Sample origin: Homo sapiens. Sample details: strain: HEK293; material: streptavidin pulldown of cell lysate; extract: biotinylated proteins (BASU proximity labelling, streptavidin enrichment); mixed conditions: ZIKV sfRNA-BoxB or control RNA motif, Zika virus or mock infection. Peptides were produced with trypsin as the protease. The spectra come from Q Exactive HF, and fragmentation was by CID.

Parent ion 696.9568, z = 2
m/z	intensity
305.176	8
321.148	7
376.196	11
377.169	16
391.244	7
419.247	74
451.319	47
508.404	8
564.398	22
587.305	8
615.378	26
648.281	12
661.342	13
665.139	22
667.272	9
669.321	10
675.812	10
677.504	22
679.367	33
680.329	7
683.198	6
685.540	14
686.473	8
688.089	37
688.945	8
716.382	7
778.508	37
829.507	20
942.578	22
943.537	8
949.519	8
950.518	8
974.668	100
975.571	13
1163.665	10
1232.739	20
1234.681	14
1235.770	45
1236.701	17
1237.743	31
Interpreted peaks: y1 at 451.319, y2 at 564.398, y3 at 677.504, y4 at 778.508, y6 at 974.668, b1 at 419.247, b3 at 615.378, b5 at 829.507, b6 at 942.578
Leading candidate: (+304.21)-NPVTLLK(+304.21)
Estimated confidence: very strong
Modifications: a TMTpro tag on the N-terminus and a TMTpro tag on K7 | Chemical formula: C52[13C]14H115N11[15N]4O16 | Backbone bonds with an ion: 5 of 6 | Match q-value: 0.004 | Precursor neutral mass: 1391.899 Da | Order taken from the database: P2-V3